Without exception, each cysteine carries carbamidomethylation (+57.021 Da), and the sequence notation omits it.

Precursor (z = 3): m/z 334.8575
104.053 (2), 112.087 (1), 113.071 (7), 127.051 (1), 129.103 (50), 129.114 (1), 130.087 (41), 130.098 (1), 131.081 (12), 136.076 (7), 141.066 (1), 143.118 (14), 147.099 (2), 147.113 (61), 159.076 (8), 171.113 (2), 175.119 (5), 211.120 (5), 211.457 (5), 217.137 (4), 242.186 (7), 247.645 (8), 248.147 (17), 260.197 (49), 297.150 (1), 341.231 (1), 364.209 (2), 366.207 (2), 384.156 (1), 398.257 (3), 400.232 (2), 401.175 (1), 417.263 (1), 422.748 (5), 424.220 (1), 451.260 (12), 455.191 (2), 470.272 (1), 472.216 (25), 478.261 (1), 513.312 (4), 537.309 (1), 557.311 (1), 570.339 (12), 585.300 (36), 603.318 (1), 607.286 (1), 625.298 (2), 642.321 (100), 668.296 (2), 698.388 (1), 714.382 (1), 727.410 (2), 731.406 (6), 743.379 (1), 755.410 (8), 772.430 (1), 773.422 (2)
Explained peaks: 147.11: y1, 260.20: y2, 731.41: y6, 366.21: y6++, 422.75: y7++, 451.26: y8++, 159.08: b2, 129.10: y1-H2O, 130.09: y1-NH3, 242.19: y2-H2O, 714.38: y6-NH3, 141.07: b2-H2O, 131.08: a2, 341.23: internal-LAR, 470.27: internal-LARE, 472.22: internal-ARED, 112.09: immonium R-NH3, 129.11: immonium R
Peptide: TGLAREDIK (99%)
Modified residues: none; Intensity explained: 51%; Bonds covered: 5 of 8; Measured neutral mass: 1001.551 Da; Order taken from the database: A4-D7

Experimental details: Biological source: Clostridioides difficile 630. Protease for the digest: trypsin. Instrument used: Q Exactive HF. Fragmentation used: HCD.